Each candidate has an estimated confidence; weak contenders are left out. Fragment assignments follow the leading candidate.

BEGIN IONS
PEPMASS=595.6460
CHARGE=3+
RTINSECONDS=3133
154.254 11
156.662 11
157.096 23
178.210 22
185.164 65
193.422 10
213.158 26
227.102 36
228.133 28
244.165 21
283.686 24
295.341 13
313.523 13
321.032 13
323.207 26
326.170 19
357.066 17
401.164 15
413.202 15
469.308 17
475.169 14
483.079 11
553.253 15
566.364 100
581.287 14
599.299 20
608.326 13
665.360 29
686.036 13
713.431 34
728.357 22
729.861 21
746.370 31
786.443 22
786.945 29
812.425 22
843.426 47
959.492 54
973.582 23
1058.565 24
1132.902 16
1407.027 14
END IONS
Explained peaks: 665.36 (y6); 812.43 (y7 +F); 959.49 (y8 +F); 1058.57 (y9 +V); 729.86 (y13 2+); 843.43 (y16 2+ +GAV); 157.10 (b2 +VG); 228.13 (b3 +A); 746.37 (b15 2+); 401.16 (internal DGDI)
Suggested sequence: VGAVDGDIVFFGADKFK
Match confidence: 99%
Calculated monoisotopic mass: 1783.9145 Da | Precursor mass error: +0.9 ppm | Intensity explained: 29% | Order not shown by the fragments: D5-I8, G12-K15, F16-K17

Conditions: Proteins were digested with trypsin. Instrument = Orbitrap Fusion Lumos; fragmentation = HCD.